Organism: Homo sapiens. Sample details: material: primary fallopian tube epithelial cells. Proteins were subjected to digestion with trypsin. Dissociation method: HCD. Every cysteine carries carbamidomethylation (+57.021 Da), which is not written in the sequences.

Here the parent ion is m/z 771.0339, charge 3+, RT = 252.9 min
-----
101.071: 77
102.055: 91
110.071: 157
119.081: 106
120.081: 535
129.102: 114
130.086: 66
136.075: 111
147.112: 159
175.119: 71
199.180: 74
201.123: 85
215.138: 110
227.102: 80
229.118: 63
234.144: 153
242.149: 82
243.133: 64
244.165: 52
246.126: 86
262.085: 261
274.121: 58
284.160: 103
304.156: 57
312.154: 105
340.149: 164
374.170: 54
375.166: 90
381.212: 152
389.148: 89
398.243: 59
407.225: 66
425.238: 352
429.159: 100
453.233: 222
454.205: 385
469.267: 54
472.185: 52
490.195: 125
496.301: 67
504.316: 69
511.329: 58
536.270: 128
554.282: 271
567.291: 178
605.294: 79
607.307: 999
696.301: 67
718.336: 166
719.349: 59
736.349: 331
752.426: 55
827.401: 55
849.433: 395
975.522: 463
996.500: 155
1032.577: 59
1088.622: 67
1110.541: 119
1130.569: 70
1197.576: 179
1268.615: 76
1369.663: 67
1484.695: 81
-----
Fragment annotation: 147.112 [y1], 234.144 [y2], 381.212 [y3], 607.307 [y5], 304.156 [y5(2+)], 736.349 [y6], 849.433 [y7], 996.500 [y8], 1110.541 [y9], 1197.576 [y10], 1268.615 [y11], 1369.663 [y12], 1484.695 [y13], 340.149 [b3], 453.233 [b4], 554.282 [b5], 827.401 [b7], 129.102 [y1-H2O], 130.086 [y1-NH3], 718.336 [y6-H2O], 536.270 [b5-H2O], 696.301 [b6-H2O], 312.154 [a3], 425.238 [a4], 201.123 [internal-DL-CO], 215.138 [internal-IT], 227.102 [internal-EP], 229.118 [internal-DL], 243.133 [internal-LE], 246.126 [internal-CL-CO], 262.085 [internal-TC], 274.121 [internal-CL], 374.170 [internal-PEF], 375.166 [internal-ITC], 389.148 [internal-CLD], 490.195 [internal-TCLD], 101.071 [imm(Q)], 102.055 [imm(E)], 120.081 [imm(F)]
Suggested sequence: [Gln->pyro-Glu]-QDLITCLDTASNFLEPEFSK, probability 99%
Mods: cyclisation to pyroglutamate on the N-terminus
Protein: Discoidin, CUB and LCCL domain-containing protein 2 (DCBLD2, Q96PD2)
Precursor neutral mass: 2310.080 Da
Order not shown by the fragments: Q1-L3, C6-L7, P16-E17